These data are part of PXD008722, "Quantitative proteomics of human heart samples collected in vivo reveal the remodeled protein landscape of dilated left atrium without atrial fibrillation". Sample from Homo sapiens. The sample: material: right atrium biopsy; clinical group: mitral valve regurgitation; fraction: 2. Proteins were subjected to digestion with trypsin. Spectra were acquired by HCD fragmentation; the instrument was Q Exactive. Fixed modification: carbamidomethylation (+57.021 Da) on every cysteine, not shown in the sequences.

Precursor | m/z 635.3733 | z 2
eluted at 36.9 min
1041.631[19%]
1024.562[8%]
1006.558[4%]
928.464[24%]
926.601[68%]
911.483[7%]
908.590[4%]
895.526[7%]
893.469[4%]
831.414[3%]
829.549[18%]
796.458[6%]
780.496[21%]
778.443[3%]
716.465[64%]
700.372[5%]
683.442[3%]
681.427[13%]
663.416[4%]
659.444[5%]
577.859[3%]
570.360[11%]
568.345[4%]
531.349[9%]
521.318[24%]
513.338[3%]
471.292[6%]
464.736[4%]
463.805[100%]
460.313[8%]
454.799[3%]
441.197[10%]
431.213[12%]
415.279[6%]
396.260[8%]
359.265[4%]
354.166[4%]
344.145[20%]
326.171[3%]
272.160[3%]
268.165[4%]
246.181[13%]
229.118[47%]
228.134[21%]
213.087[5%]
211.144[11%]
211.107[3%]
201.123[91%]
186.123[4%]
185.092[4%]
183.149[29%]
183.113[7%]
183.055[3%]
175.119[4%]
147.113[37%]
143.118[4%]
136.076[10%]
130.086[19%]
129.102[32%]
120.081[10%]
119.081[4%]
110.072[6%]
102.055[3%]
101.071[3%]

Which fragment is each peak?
[(147.113, "y1"), (246.181, "y2"), (359.265, "y3"), (460.313, "y4"), (531.349, "y5"), (659.444, "y6"), (716.465, "y7"), (829.549, "y8"), (415.279, "y8++"), (926.601, "y9"), (463.805, "y9++"), (1041.631, "y10"), (521.318, "y10++"), (577.859, "y11++"), (229.118, "b2"), (344.145, "b3"), (441.197, "b4"), (911.483, "b9"), (1024.562, "b10"), (129.102, "y1-H2O"), (130.086, "y1-NH3"), (513.338, "y5-H2O"), (908.590, "y9-H2O"), (454.799, "y9-H2O++"), (211.107, "b2-H2O"), (893.469, "b9-H2O"), (1006.558, "b10-H2O"), (201.123, "a2"), (183.149, "int. PI-CO"), (185.092, "int. DP-CO"), (186.123, "int. GK"), (211.144, "int. PI"), (213.087, "int. DP"), (268.165, "int. PIG"), (326.171, "int. LDP"), (396.260, "int. PIGK"), (568.345, "int. PIGKAT")]

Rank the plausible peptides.
DLDPIGKATLVK (0.99)

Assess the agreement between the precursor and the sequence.
Using the theoretical m/z of 635.3743, one obtains an error of -1.5 ppm.